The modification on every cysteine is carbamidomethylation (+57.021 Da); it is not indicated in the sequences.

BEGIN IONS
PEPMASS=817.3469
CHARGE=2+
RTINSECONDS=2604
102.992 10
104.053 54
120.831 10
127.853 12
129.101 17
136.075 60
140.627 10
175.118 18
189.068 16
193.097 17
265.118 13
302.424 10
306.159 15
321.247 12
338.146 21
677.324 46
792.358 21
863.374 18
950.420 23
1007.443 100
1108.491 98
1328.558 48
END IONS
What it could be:
#1 SSMGYTGSADIEEMR | firm
Modifications: none; Calculated monoisotopic mass: 1632.6760 Da; Precursor mass error: +2.0 ppm; Share of listed intensity explained: 71%; Bonds covered: 7 of 14; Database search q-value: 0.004; Precursor neutral mass: 1632.679 Da; Order not shown by the fragments: S1-Y5, S8-A9, I11-E13
Ions assigned:
104.05,imm(M)
136.08,imm(Y)
175.12,y1
189.07,int(MG)
265.12,int(YT)
306.16,y2
677.32,y5
792.36,y6
950.42,y8
1007.44,y9
1108.49,y10

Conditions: Proteolysis: trypsin. Spectrometer: Q Exactive.